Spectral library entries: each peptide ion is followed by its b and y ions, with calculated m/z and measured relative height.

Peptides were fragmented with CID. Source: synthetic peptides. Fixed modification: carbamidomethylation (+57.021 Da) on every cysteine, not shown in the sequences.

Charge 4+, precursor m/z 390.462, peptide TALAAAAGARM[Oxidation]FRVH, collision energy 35
128.076 | 0.01 y2++
137.754 | 0.01 y3+++
156.077 | 0.01 y1
173.092 | 0.09 b2
235.788 | 0.01 y5+++
255.145 | 0.01 y2
286.176 | 0.02 b3
330.508 | 0.01 y8+++
353.179 | 0.01 y5++
354.187 | 0.01 y9+++
357.213 | 0.01 b4
377.866 | 0.01 y10+++
401.545 | 0.06 y11+++
411.246 | 0.01 y3
427.746 | 0.01 b10++
428.250 | 0.01 b5
431.229 | 0.01 y6++
435.568 | 0.01 b13+++
462.919 | 1.00 y13+++
466.748 | 0.01 y7++
495.259 | 0.05 y8++
499.287 | 0.01 b6
501.263 | 0.01 b11++
530.777 | 0.09 y9++
558.315 | 0.01 y4
566.296 | 0.07 y10++
570.325 | 0.01 b7
574.798 | 0.01 b12++
601.814 | 0.27 y11++
627.346 | 0.01 b8
637.333 | 0.07 y12++
698.383 | 0.01 b9
702.382 | 0.01 b14++
705.350 | 0.01 y5

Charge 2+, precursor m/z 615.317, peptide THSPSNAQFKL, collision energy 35
239.114 | 0.33 b2
255.619 | 0.01 b5++
260.197 | 0.04 y2
303.684 | 0.01 y5++
326.146 | 0.17 b3
348.159 | 0.01 b7++
404.222 | 0.01 y7++
407.265 | 0.04 y3
412.188 | 0.01 b8++
423.199 | 0.01 b4
452.748 | 0.01 y8++
485.723 | 0.01 b9++
496.264 | 0.01 y9++
510.231 | 0.01 b5
535.324 | 0.02 y4
549.770 | 0.05 b10++
564.793 | 0.07 y10++
606.361 | 1.00 y5
624.274 | 0.01 b6
695.311 | 0.02 b7
720.404 | 0.01 y6
807.436 | 0.02 y7
823.369 | 0.10 b8
904.489 | 0.51 y8
970.438 | 0.16 b9
991.521 | 0.60 y9
1098.533 | 0.01 b10

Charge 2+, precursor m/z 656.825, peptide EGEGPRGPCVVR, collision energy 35
187.071 | 0.01 b2
274.187 | 0.02 y2
316.114 | 0.01 b3
342.159 | 0.01 b7++
344.184 | 0.01 y6++
373.135 | 0.02 b4
373.256 | 0.02 y3
390.685 | 0.01 b8++
422.235 | 0.01 y7++
470.701 | 0.05 b9++
470.761 | 0.05 y8++
499.272 | 1.00 y9++
520.235 | 0.03 b10++
533.286 | 0.02 y4
563.793 | 0.03 y10++
569.769 | 0.03 b11++
592.304 | 0.49 y11++
626.289 | 0.13 b6
630.339 | 0.09 y5
683.311 | 0.02 b7
687.361 | 0.22 y6
780.363 | 0.01 b8
843.462 | 0.01 y7
940.394 | 0.02 b9
940.515 | 0.02 y8
997.536 | 0.01 y9
1039.463 | 0.07 b10
1138.531 | 0.15 b11
1183.600 | 0.01 y11

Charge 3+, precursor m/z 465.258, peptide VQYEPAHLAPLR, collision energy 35
175.119 | 0.01 y1
228.134 | 0.81 b2
285.192 | 0.01 y5++
288.203 | 0.01 y2
353.722 | 0.08 y6++
385.256 | 0.10 y3
389.240 | 0.03 y7++
391.198 | 0.09 b3
413.198 | 0.06 b7++
437.767 | 1.00 y8++
456.293 | 0.18 y4
469.740 | 0.01 b8++
502.288 | 0.19 y9++
520.240 | 0.05 b4
569.377 | 0.11 y5
610.327 | 0.01 b11++
617.293 | 0.01 b5
647.849 | 0.46 y11++
688.330 | 0.01 b6
706.436 | 0.02 y6
777.473 | 0.01 y7
825.389 | 0.01 b7
874.526 | 0.07 y8
1003.568 | 0.01 y9
1009.510 | 0.01 b9

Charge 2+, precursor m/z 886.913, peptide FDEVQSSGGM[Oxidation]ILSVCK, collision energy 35
263.103 | 0.04 b2
307.143 | 0.26 y2
392.145 | 0.17 b3
406.212 | 0.15 y3
462.238 | 0.01 y8++
490.749 | 0.01 y9++
491.214 | 0.22 b4
493.244 | 0.88 y4
534.265 | 0.02 y10++
606.328 | 0.34 y5
619.272 | 0.22 b5
641.810 | 0.08 y12++
691.344 | 0.14 y13++
706.304 | 1.00 b6
719.412 | 0.28 y6
755.866 | 0.13 y14++
793.336 | 0.14 b7
813.379 | 0.03 y15++
850.358 | 0.09 b8
866.447 | 0.13 y7
907.379 | 0.02 b9
923.469 | 0.17 y8
980.490 | 0.60 y9
1054.415 | 0.09 b10
1067.522 | 0.48 y10
1154.554 | 0.89 y11
1167.499 | 0.17 b11
1280.583 | 0.60 b12
1282.613 | 0.58 y12
1367.615 | 0.11 b13
1381.681 | 0.06 y13
1466.683 | 0.18 b14
1510.724 | 0.02 y14
1625.751 | 0.01 y15
1626.714 | 0.08 b15

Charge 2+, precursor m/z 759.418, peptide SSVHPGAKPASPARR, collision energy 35
274.140 | 0.10 b3
411.199 | 0.78 b4
477.286 | 0.04 y9++
499.310 | 0.04 y4
508.251 | 0.05 b5
554.323 | 1.00 y11++
565.273 | 0.07 b6
586.342 | 0.18 y5
636.310 | 0.37 b7
672.363 | 0.44 b14++
672.386 | 0.44 y13++
715.902 | 0.15 y14++
754.432 | 0.02 y7
764.405 | 0.18 b8
882.527 | 0.07 y8
932.495 | 0.02 b10
953.564 | 0.14 y9
1019.527 | 0.07 b11
1107.638 | 0.70 y11
1116.580 | 0.04 b12
1187.617 | 0.03 b13
1343.718 | 0.74 b14
1343.766 | 0.74 y13

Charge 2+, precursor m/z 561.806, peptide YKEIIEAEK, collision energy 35
238.621 | 0.01 y4++
267.650 | 0.01 b4++
276.155 | 0.01 y2
292.166 | 0.20 b2
295.163 | 0.01 y5++
347.193 | 0.06 y3
351.705 | 0.01 y6++
388.713 | 0.01 b6++
416.227 | 0.01 y7++
421.208 | 0.14 b3
424.232 | 0.01 b7++
476.235 | 0.07 y4
480.274 | 0.15 y8++
534.292 | 0.06 b4
589.319 | 0.16 y5
647.376 | 0.05 b5
702.403 | 0.27 y6
776.419 | 0.04 b6
831.446 | 1.00 y7
847.456 | 0.01 b7
959.541 | 0.02 y8
976.499 | 0.05 b8

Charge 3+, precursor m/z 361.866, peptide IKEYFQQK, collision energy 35
121.597 | 0.01 b2++
138.089 | 0.01 y2++
147.113 | 0.04 y1
186.118 | 0.01 b3++
202.119 | 0.03 y3++
242.186 | 0.03 b2
267.650 | 0.04 b4++
275.171 | 0.20 y2
275.653 | 0.20 y4++
341.184 | 0.21 b5++
357.184 | 0.01 y5++
371.229 | 0.02 b3
403.230 | 0.42 y3
405.213 | 0.11 b6++
421.706 | 0.04 y6++
469.243 | 0.06 b7++
485.753 | 1.00 y7++
534.292 | 0.08 b4
550.298 | 0.12 y4
681.361 | 0.03 b5
713.362 | 0.01 y5
809.419 | 0.01 b6
842.404 | 0.02 y6

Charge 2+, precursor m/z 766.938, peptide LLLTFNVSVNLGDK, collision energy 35
227.175 | 0.06 b2
262.140 | 0.07 y2
319.161 | 0.13 y3
340.259 | 0.13 b3
416.232 | 0.01 y8++
432.245 | 0.17 y4
441.307 | 0.20 b4
473.254 | 0.04 y9++
546.288 | 1.00 y5
588.376 | 0.10 b5
597.312 | 0.10 y11++
645.357 | 0.68 y6
702.419 | 0.27 b6
710.396 | 0.44 y13++
732.389 | 0.89 y7
801.487 | 0.26 b7
831.457 | 0.35 y8
888.519 | 0.24 b8
945.500 | 0.58 y9
987.587 | 0.25 b9
1092.568 | 0.52 y10
1101.630 | 0.12 b10
1193.616 | 0.59 y11
1214.714 | 0.13 b11
1271.736 | 0.03 b12
1306.700 | 0.14 y12
1386.763 | 0.26 b13

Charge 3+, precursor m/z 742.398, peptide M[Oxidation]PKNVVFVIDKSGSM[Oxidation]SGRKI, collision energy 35
237.163 | 0.01 y4++
244.120 | 0.03 b4++
245.095 | 0.02 b2
260.197 | 0.04 y2
343.189 | 0.03 b6++
354.197 | 0.02 y6++
373.190 | 0.04 b3
416.298 | 0.04 y3
416.723 | 0.04 b7++
426.224 | 0.07 y8++
466.257 | 0.04 b8++
469.740 | 0.07 y9++
473.319 | 0.08 y4
487.233 | 0.02 b4
522.799 | 0.07 b9++
533.787 | 0.43 y10++
560.352 | 0.13 y5
580.313 | 0.08 b10++
586.302 | 0.07 b5
591.301 | 0.09 y11++
644.360 | 0.10 b11++
647.843 | 0.19 y12++
685.370 | 0.34 b6
687.876 | 0.19 b12++
697.377 | 0.23 y13++
707.387 | 0.26 y6
770.911 | 0.23 y14++
794.419 | 0.10 y7
820.445 | 0.31 y15++
832.439 | 0.12 b7
833.421 | 0.11 b15++
851.440 | 0.26 y8
869.980 | 0.24 y16++
905.447 | 0.03 b17++
927.001 | 1.00 y17++
931.507 | 0.13 b8
938.472 | 0.42 y9
983.498 | 0.10 b18++
991.049 | 0.25 y18++
1039.575 | 0.11 y19++
1044.591 | 0.09 b9
1066.567 | 0.08 y10
1159.618 | 0.18 b10
1181.594 | 0.11 y11
1287.713 | 0.03 b11
1294.678 | 0.03 y12
1393.747 | 0.01 y13
1540.815 | 0.01 y14

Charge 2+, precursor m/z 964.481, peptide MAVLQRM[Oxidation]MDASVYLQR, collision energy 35
302.153 | 0.01 b3
303.178 | 0.01 y2
415.237 | 0.01 b4
416.262 | 0.01 y3
476.248 | 0.02 y8++
489.240 | 0.01 b8++
543.296 | 0.01 b5
579.325 | 0.03 y4
582.272 | 0.01 b10++
615.286 | 0.01 y10++
675.322 | 0.01 b12++
678.393 | 0.02 y5
693.337 | 0.01 y11++
699.397 | 0.03 b6
756.854 | 0.01 b13++
765.425 | 0.03 y6
813.396 | 0.01 b14++
813.908 | 0.01 y13++
836.462 | 1.00 y7
846.432 | 0.02 b7
863.442 | 0.02 y14++
877.425 | 0.04 b15++
951.489 | 0.02 y8
977.473 | 0.01 b8
1082.530 | 0.03 y9
1092.500 | 0.50 b9
1163.537 | 0.01 b10
1229.565 | 0.02 y10
1250.569 | 0.01 b11
1349.637 | 0.04 b12
1385.666 | 0.01 y11
1512.701 | 0.02 b13
1513.725 | 0.02 y12
1625.785 | 0.01 b14
1626.809 | 0.01 y13
1725.877 | 0.01 y14
1753.843 | 0.02 b15

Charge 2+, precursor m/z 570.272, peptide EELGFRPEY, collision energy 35
182.081 | 0.07 y1
259.092 | 0.09 b2
311.124 | 0.01 y2
356.177 | 0.01 y5++
372.177 | 0.05 b3
384.687 | 0.02 y6++
408.177 | 0.52 y3
429.198 | 0.02 b4
441.229 | 0.35 y7++
479.735 | 0.04 b8++
505.751 | 0.01 y8++
564.278 | 1.00 y4
576.266 | 0.01 b5
711.346 | 0.18 y5
732.367 | 0.10 b6
768.367 | 0.46 y6
829.420 | 0.01 b7
881.452 | 0.25 y7
958.463 | 0.04 b8
1010.494 | 0.01 y8